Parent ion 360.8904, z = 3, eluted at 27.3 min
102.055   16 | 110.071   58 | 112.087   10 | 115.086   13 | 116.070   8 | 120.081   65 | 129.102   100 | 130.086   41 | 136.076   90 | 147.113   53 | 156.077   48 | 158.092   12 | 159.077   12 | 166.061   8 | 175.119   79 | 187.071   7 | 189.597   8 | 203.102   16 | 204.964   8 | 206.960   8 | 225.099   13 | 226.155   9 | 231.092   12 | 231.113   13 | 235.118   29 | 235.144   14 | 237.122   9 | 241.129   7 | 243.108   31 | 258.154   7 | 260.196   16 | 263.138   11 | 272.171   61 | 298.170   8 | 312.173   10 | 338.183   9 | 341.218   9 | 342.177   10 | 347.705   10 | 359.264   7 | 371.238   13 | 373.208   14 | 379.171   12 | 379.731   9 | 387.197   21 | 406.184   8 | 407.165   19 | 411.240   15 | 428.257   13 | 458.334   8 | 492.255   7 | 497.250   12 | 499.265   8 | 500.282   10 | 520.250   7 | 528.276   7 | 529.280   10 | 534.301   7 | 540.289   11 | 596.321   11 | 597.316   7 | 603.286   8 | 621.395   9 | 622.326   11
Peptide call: PKPHYVVIK
Confidence: 99%
Mods: none; Formula: C53H85N13O11; Mass error: +0.2 ppm; Backbone bonds with an ion: 7 of 8; Organism: Homo sapiens; Neutral mass: 1079.649 Da; Order not fixed by the main ion series: P1-K2
Fragment ions:
102.055   16 n/a | 110.071   58 immonium H | 112.087   10 n/a | 115.086   13 n/a | 116.070   8 n/a | 120.081   65 n/a | 129.102   100 y1-H2O+ | 130.086   41 y1-NH3+ | 136.076   90 immonium Y | 147.113   53 y1+ | 156.077   48 n/a | 158.092   12 n/a | 159.077   12 n/a | 166.061   8 n/a | 175.119   79 n/a | 187.071   7 n/a | 189.597   8 n/a | 203.102   16 n/a | 204.964   8 n/a | 206.960   8 n/a | 225.099   13 n/a | 226.155   9 b2+ | 231.092   12 n/a | 231.113   13 n/a | 235.118   29 n/a | 235.144   14 n/a | 237.122   9 n/a | 241.129   7 n/a | 243.108   31 n/a | 258.154   7 n/a | 260.196   16 y2+ | 263.138   11 n/a | 272.171   61 n/a | 298.170   8 n/a | 312.173   10 n/a | 338.183   9 n/a | 341.218   9 n/a | 342.177   10 n/a | 347.705   10 n/a | 359.264   7 y3+ | 371.238   13 n/a | 373.208   14 n/a | 379.171   12 n/a | 379.731   9 y6++ | 387.197   21 n/a | 406.184   8 n/a | 407.165   19 n/a | 411.240   15 b7++ | 428.257   13 y7++ | 458.334   8 y4+ | 492.255   7 n/a | 497.250   12 int(PHYV) | 499.265   8 int(HYVV) | 500.282   10 n/a | 520.250   7 n/a | 528.276   7 n/a | 529.280   10 n/a | 534.301   7 n/a | 540.289   11 n/a | 596.321   11 int(PHYVV) | 597.316   7 n/a | 603.286   8 n/a | 621.395   9 y5+ | 622.326   11 n/a

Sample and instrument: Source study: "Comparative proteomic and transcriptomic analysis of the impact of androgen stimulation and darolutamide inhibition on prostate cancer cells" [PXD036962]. The analysed material came from Homo sapiens. Recorded for this sample: strain: VCaP; material: prostate cancer cell line. Cleaved with trypsin. Mass spectrometer Q Exactive Plus, fragmentation HCD.